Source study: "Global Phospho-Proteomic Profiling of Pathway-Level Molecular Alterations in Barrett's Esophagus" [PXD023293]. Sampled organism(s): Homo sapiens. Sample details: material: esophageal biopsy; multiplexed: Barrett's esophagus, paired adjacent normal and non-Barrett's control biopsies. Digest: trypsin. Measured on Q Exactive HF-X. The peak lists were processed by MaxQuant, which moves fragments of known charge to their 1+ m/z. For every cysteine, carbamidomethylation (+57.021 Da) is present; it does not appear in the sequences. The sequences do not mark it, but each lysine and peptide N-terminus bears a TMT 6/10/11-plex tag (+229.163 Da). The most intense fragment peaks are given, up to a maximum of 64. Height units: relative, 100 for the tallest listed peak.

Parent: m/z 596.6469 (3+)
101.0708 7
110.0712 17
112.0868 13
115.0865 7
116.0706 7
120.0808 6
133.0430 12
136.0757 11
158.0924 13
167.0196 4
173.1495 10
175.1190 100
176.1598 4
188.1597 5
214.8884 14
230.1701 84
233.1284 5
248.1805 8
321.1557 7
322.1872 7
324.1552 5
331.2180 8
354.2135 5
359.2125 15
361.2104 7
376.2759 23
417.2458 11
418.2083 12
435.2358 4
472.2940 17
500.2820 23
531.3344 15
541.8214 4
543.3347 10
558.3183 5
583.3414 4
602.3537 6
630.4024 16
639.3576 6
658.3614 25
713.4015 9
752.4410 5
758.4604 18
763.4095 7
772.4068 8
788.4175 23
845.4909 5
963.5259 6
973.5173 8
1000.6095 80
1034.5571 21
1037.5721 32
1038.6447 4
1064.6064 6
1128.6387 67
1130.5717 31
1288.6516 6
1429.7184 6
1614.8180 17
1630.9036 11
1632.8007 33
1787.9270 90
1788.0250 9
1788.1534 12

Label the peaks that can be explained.
y1 +R at 175.1190; y4 +PID at 500.2820; y9 at 1130.5717; y12 +LAD at 1429.7184; b1 +E at 359.2125; b2 +L at 472.2940; b3 +A at 543.3347; b4 +D at 658.3614; b5 +N at 772.4068; b9 at 1288.6516; y1-NH3 at 158.0924; y5-NH3 at 639.3576; y6-NH3 at 752.4410; a1 at 331.2180; prec at 1787.9270; imm. R-NH3 at 112.0868; imm. C(cam) at 133.0430; intact tag at 230.1701

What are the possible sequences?
ELADNSCLRPIDR (99%)

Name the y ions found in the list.
y1, y4, y9 and y12.

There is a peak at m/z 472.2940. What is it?
Assignment for m/z 472.2940: b2, i.e. the first 2 residues (EL), charge 1+.

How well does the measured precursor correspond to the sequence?
The calculated m/z equals 596.6472; accordingly, the error equals -0.6 ppm.

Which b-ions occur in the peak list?
b1, b2, b3, b4, b5 and b9.